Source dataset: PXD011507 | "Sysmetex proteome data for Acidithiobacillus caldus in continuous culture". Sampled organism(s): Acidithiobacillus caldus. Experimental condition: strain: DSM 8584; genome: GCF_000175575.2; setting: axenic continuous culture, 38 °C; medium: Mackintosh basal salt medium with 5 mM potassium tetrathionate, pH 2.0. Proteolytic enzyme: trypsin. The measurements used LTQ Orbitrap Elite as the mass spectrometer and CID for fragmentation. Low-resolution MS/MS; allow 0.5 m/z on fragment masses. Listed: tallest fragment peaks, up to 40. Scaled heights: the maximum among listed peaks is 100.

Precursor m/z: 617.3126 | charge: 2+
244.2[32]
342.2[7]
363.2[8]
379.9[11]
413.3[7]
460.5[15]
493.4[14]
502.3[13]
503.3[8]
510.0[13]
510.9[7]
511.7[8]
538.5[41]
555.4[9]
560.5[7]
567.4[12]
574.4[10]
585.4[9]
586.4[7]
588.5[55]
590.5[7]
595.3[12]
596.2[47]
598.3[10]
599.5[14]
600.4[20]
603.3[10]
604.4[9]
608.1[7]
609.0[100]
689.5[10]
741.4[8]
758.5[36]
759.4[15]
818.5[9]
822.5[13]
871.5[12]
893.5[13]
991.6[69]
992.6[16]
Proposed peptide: SAGFIHQFGGGR
Est. probability: 0.90
PTMs: none
Elemental formula: C55H80N18O15
Calculated mass: 1232.6051 Da
Error: +4.5 ppm
Explained intensity: 23%
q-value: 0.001
Marked peaks:
244.2[32] = unknown
342.2[7] = unknown
363.2[8] = b(4)
379.9[11] = y(7)++
413.3[7] = unknown
460.5[15] = unknown
493.4[14] = y(5)
502.3[13] = unknown
503.3[8] = unknown
510.0[13] = y(9)++
510.9[7] = unknown
511.7[8] = unknown
538.5[41] = y(10)++
555.4[9] = unknown
560.5[7] = unknown
567.4[12] = unknown
574.4[10] = unknown
585.4[9] = unknown
586.4[7] = unknown
588.5[55] = unknown
590.5[7] = unknown
595.3[12] = b(6)-H2O
596.2[47] = unknown
598.3[10] = unknown
599.5[14] = unknown
600.4[20] = unknown
603.3[10] = unknown
604.4[9] = unknown
608.1[7] = unknown
609.0[100] = unknown
689.5[10] = unknown
741.4[8] = b(7)
758.5[36] = y(7)
759.4[15] = y(7) M+1
818.5[9] = unknown
822.5[13] = unknown
871.5[12] = y(8)
893.5[13] = unknown
991.6[69] = unknown
992.6[16] = unknown